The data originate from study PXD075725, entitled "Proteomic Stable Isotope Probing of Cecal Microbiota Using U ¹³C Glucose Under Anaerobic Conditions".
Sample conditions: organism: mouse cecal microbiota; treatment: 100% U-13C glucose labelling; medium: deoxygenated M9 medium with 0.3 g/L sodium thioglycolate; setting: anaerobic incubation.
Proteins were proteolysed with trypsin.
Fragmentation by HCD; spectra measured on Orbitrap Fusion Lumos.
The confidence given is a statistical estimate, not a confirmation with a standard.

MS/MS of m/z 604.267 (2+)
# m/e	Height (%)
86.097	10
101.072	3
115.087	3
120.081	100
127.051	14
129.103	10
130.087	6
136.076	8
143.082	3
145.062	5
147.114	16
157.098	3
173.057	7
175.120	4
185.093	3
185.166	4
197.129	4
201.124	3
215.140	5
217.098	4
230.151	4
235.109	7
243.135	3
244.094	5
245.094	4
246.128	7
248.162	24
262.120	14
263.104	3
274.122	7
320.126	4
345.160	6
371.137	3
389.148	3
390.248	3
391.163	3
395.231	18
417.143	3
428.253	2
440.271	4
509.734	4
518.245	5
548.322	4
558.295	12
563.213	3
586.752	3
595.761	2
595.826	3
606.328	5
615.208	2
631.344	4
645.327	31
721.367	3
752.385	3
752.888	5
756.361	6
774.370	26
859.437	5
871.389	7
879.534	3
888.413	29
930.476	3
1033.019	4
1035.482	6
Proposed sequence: GDFNESYFTK 99%
Mods: none
Intensity explained: 71%
Backbone bonds with an ion: 8 of 9
Precursor neutral mass: 1206.519 Da
Ion assignments: 147.114 [y1], 248.162 [y2], 395.231 [y3], 558.295 [y4], 645.327 [y5], 774.370 [y6], 888.413 [y7], 1035.482 [y8], 518.245 [y8^2], 173.057 [b2], 320.126 [b3], 563.213 [b5], 129.103 [y1-H2O], 130.087 [y1-NH3], 230.151 [y2-H2O], 756.361 [y6-H2O], 871.389 [y7-NH3], 509.734 [y8-NH3^2], 417.143 [b4-NH3], 145.062 [a2], 595.761 [precursor-NH3^2], 235.109 [internal-DF-CO], 244.094 [internal-NE], 262.120 [internal-FN], 263.104 [internal-DF], 391.163 [internal-FNE], 120.081 [imm F], 136.076 [imm Y]